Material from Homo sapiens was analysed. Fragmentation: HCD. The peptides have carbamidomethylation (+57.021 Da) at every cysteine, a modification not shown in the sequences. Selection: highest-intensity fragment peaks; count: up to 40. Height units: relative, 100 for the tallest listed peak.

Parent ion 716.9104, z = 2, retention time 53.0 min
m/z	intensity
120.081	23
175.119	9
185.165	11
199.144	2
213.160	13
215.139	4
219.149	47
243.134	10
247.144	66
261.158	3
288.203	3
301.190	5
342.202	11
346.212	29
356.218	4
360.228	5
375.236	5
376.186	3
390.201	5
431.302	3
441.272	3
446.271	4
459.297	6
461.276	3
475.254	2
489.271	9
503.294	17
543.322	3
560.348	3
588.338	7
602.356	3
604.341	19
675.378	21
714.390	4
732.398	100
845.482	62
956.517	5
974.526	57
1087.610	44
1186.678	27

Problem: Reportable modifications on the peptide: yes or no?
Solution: No modification to report.

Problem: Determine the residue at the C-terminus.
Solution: Arginine, R.

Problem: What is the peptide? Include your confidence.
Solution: FVVLELGATGASLR (99%)

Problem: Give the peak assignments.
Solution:
imm. F	120.081
y1	175.119
int. VL-CO	185.165
int. VV	199.144
int. VL	213.160
int. LE-CO	215.139
a2	219.149
int. LE	243.134
b2	247.144
y2	288.203
int. VLE	342.202
b3	346.212
int. LEL	356.218
y3	375.236
a4	431.302
int. VVLE	441.272
y4	446.271
b4	459.297
y5	503.294
a5	560.348
b5	588.338
y6	604.341
y7	675.378
y8-H2O	714.390
y8	732.398
y9	845.482
y10-H2O	956.517
y10	974.526
y11	1087.610
y12	1186.678

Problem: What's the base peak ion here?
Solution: The ion y8 gives the peak at m/z 732.398; it corresponds to the last 8 residues (GATGASLR), charge 1+.

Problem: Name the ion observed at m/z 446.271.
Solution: The annotation at m/z 446.271 is y4, which stands for the last 4 residues (ASLR), charge 1+.